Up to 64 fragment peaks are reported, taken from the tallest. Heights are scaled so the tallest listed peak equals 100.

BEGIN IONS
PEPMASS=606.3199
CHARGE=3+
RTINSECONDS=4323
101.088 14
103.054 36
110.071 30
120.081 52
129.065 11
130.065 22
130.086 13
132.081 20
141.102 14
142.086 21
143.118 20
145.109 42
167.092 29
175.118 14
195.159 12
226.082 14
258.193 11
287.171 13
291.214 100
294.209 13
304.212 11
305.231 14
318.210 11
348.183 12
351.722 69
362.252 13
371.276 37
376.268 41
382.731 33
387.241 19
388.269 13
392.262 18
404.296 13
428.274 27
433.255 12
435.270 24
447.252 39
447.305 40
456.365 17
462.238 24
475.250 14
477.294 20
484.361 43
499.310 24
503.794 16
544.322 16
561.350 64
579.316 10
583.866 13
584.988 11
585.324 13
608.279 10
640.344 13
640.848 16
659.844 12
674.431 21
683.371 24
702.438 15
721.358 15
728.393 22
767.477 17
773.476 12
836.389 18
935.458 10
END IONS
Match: [iTRAQ4plex]-AK[iTRAQ4plex]FEELNM[Oxidation]DLFR [90%]
Mods: an iTRAQ 4-plex tag on the N-terminus, an iTRAQ 4-plex tag on K2 and oxidation on M8
Chemical formula: C76[13C]6H129N19[15N]2O23S
Monoisotopic mass: 1815.9433 Da
Backbone bonds with an ion: 6 of 11
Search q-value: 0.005
Precursor neutral mass: 1815.938 Da
Stretches of unproven order: A1-F3, N7-D9, L10-F11
Fragment matches: 120.081 immonium F, 145.109 tag ion, 447.252 b5 2+, 382.731 b4 2+, 435.270 y3, 503.794 b6 2+, 175.118 y1, 585.324 precursor-CH4SO 3+ isotope, 318.210 b3 2+, 584.988 precursor-CH4SO 3+

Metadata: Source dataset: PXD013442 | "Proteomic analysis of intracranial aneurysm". The sample derives from Homo sapiens. Sample conditions: material: brain vessel tissue; groups in itraq mix: control and three intracranial aneurysm subgroups (pooled). The proteins had been digested by trypsin. The mass spectrometer used was LTQ Orbitrap, with HCD as the fragmentation method.